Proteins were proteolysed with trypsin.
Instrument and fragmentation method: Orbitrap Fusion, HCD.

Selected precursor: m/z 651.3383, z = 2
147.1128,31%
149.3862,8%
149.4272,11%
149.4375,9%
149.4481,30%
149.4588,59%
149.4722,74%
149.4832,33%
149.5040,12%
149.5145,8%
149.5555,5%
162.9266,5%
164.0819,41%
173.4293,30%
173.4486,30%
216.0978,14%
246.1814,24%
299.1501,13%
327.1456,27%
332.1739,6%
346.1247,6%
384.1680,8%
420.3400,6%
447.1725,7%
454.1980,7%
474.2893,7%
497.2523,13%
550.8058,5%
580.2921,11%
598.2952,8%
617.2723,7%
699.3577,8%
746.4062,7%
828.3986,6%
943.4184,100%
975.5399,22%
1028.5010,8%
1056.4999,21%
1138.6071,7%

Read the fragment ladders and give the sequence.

From precursor m/z 651.3383 and charge 2+, the neutral mass comes to 1300.662 Da.

y ladder as read from the C-terminus, with water plus a proton (19.018) as the base:
y1 147.1128: +128.0950 = K
y2 246.1814: +99.0686 = V
y4 474.2893: +228.1079 = perhaps D + L/I, or E + V, or M + P (order unknown)
y 975.5399: +501.2506 = an unresolved gap
y 1138.6071: +163.0672 = Y
Going from the last y ion to the whole peptide (MH+): 163.06 = maybe Y

b ladder as read from the N-terminus, with a proton (1.007) as the base:
b1 164.0819: +163.0746 = maybe Y
b2 327.1456: +163.0637 = Y
b3 384.1680: +57.0224 = G
b4 497.2523: +113.0843 = L/I
b5 598.2952: +101.0429 = T
b7 828.3986: +230.1034 = perhaps E + T, or M + V (order unknown)
b8 943.4184: +115.0198 = D
b9 1056.4999: +113.0815 = L/I
From the end of the b ladder to the whole peptide (MH+, less water): 227.16 = perhaps K + V (order unknown)

Result: [163.0746 Da]YGLT[230.1034 Da]DLVK, incomplete where a mass is shown. L = Leu or Ile.

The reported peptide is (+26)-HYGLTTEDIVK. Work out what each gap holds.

163.0746: (+26)-H, 163.075 by calculation
230.1034: TE, 230.090 by calculation
Its calculated mass is 1300.666 Da, and the precursor gives 1300.662.

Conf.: probable
Matched peaks:
m/z 147.1128: y1
m/z 164.0819: b1
m/z 246.1814: y2
m/z 299.1501: a2
m/z 327.1456: b2
m/z 346.1247: TED internal
m/z 384.1680: b3
m/z 447.1725: TTED internal
m/z 474.2893: y4
m/z 497.2523: b4
m/z 580.2921: b5-H2O
m/z 598.2952: b5
m/z 828.3986: b7
m/z 943.4184: b8
m/z 975.5399: y9
m/z 1028.5010: a9
m/z 1056.4999: b9
m/z 1138.6071: y10